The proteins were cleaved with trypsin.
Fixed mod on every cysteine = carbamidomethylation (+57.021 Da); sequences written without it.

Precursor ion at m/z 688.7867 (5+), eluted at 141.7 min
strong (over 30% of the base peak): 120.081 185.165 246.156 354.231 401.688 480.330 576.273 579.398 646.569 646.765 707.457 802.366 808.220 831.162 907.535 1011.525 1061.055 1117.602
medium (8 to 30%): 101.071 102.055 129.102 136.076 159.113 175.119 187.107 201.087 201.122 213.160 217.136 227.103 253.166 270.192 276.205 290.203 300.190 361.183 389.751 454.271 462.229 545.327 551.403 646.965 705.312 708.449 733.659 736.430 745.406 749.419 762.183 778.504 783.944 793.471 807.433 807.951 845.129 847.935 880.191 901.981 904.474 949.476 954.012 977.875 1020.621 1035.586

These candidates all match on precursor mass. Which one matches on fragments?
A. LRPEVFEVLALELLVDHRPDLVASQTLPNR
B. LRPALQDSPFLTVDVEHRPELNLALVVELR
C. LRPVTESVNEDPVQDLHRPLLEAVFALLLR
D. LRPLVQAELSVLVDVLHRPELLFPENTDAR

The answer is LRPLVQAELSVLVDVLHRPELLFPENTDAR, option D. b and y ion matches: 2 for A, 2 for B, 2 for C and 31 for D.

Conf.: near certain, 99%
Ions assigned: {"Imm-Q": 101.071, "Imm-E": 102.055, "Imm-F": 120.081, "int SV-CO": 159.113, "y1": 175.119, "int LV-CO": 185.165, "int SV": 187.107, "int AE": 201.087, "int LS": 201.122, "int LV": 213.160, "int PE": 227.103, "y2": 246.156, "b2-NH3": 253.166, "b2": 270.192, "b5++": 290.203, "int LSV": 300.190, "b6++": 354.231, "y3": 361.183, "b7++": 389.751, "y7++": 401.688, "b8++": 454.271, "y4": 462.229, "b4": 480.330, "b10-H2O++": 545.327, "a5": 551.403, "y5": 576.273, "b5": 579.398, "y6": 705.312, "b6": 707.457, "y19+++": 745.406, "b7": 778.504, "b21+++": 793.471, "y7": 802.366, "y21+++": 807.433, "b22+++": 831.162, "y22+++": 845.129, "y14++": 847.935, "b23+++": 880.191, "y15++": 904.474, "b8": 907.535, "y16++": 954.012, "y17++": 1011.525, "b9": 1020.621, "y18++": 1061.055, "y19++": 1117.602}